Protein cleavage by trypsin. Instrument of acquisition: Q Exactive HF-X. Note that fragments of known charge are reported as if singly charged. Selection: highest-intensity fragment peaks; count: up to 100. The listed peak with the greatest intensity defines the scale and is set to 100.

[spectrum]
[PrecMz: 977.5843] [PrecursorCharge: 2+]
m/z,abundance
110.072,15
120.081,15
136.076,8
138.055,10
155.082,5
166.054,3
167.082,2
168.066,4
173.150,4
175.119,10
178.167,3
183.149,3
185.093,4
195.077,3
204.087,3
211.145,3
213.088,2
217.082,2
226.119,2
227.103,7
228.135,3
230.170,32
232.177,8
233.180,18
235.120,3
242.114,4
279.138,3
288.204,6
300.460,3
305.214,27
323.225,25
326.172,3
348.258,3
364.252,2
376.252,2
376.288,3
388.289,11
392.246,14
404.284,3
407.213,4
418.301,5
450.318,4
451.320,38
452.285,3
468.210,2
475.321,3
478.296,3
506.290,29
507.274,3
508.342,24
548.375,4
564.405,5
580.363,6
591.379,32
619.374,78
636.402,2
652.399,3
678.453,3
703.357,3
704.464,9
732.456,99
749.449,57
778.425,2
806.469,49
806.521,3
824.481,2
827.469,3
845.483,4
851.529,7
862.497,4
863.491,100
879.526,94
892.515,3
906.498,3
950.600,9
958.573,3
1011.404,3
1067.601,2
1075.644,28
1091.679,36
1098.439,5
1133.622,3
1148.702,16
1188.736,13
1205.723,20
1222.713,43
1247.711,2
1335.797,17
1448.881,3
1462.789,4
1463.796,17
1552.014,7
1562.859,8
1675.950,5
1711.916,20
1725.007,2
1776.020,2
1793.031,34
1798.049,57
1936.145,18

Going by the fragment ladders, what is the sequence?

The uncharged mass of the precursor at m/z 977.5843 (2+) is 1953.154 Da.

y ladder, read from the C-terminal end, beginning with water plus a proton (19.018):
y1 451.320: +432.302 = K(+304.21)
y2 508.342: +57.022 = G
y4 652.399: +144.057 = perhaps G + S (order unknown)
y5 749.449: +97.050 = P
y6 806.469: +57.020 = G
y7 863.491: +57.022 = G
y9 1075.644: +212.153 = perhaps L/I + V (order unknown)
y10 1222.713: +147.069 = F
y11 1335.797: +113.084 = L/I
y12 1448.881: +113.084 = L/I
Step from the final y ion to the whole peptide (MH+): 505.28 = perhaps N + S, after taking off the terminal +304.21 (order unknown)

b ladder, starting at 1.007 for a proton, read from the N-terminus:
b1 392.246: +391.239 = S with the terminal +304.21
b2 506.290: +114.044 = N
b3 619.374: +113.084 = L/I
b4 732.456: +113.082 = L/I
b5 879.526: +147.070 = F
b7 1091.679: +212.153 = perhaps L/I + V (order unknown)
b8 1148.702: +57.023 = G
b9 1205.723: +57.021 = G

Combined: (tmtpro)-SNLLF<gap 212.153>GGP<gap 144.057>GK(tmtpro). These steps give only the mass of each gap. L = Leu or Ile.

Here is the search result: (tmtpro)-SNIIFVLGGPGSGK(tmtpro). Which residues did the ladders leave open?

212.153: VL, 212.152 by calculation
144.057: GS, 144.053 by calculation
Calculated mass 1953.154 Da; observed 1953.154 Da.

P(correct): 0.99
Ion assignments: {"y7": 863.491, "b4": 732.456, "b5": 879.526, "b3": 619.374, "y5": 749.449, "y6": 806.469, "y10": 1222.713, "y1": 451.320, "b7": 1091.679, "a3": 591.379, "b2": 506.290, "y9": 1075.644, "cleaved tag": 305.214, "y2": 508.342, "b9": 1205.723, "y11": 1335.797, "b8": 1148.702, "Imm-F": 120.081, "b1": 392.246, "a4": 704.464, "a5": 851.529, "int. GP": 155.082, "int. PGS": 242.114, "b5-NH3": 862.497, "y7-H2O": 845.483, "a2": 478.296, "int. NI": 228.135, "y4": 652.399, "y12": 1448.881, "y8-H2O": 958.573, "a1": 364.252}